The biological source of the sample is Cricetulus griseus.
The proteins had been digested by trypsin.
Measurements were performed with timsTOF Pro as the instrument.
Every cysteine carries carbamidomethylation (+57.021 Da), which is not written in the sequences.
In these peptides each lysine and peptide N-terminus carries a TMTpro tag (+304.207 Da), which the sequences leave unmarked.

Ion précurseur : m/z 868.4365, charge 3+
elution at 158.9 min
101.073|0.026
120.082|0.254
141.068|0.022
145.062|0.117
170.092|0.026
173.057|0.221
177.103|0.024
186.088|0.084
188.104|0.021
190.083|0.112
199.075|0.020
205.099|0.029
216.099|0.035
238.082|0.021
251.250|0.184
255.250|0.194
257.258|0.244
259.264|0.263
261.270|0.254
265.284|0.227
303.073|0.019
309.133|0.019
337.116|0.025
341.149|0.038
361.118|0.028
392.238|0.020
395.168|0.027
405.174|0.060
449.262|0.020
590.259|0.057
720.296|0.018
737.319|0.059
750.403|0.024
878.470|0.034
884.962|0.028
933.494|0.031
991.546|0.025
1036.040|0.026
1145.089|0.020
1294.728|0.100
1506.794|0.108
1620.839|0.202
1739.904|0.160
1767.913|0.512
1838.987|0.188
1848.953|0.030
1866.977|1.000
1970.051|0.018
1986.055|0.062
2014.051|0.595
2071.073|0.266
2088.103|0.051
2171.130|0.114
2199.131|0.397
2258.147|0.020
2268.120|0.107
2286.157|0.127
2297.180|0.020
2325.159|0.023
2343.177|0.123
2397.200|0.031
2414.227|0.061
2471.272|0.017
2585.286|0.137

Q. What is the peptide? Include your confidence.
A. SGPFGQIFRPDNFVFGQSGAGN
P(correct): 99%

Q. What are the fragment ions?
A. imm(F) 120.082, internal SG 145.062, y2-NH3 173.057, internal FG-CO 177.103, internal GQ 186.088, internal QS-CO 188.104, y2 190.083, internal FG 205.099, internal QS 216.099, y5 405.174, b2 449.262, y7 590.259, y8-NH3 720.296, y8 737.319, b5 750.403, b6 878.470, b7 991.546, b16++ 1036.040, b9 1294.728, b11 1506.794, b12 1620.839, b13 1767.913, a14 1838.987, b14-H2O 1848.953, b14 1866.977, a15 1986.055, b15 2014.051, b16 2071.073, a17 2171.130, b17 2199.131, b18-H2O 2268.120, b18 2286.157, b19-H2O 2325.159, b19 2343.177, b20-NH3 2397.200, b20 2414.227, b21 2471.272

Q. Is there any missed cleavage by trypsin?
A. No missed sites.

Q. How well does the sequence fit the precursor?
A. The expected m/z is 868.4369, making the error -0.5 ppm.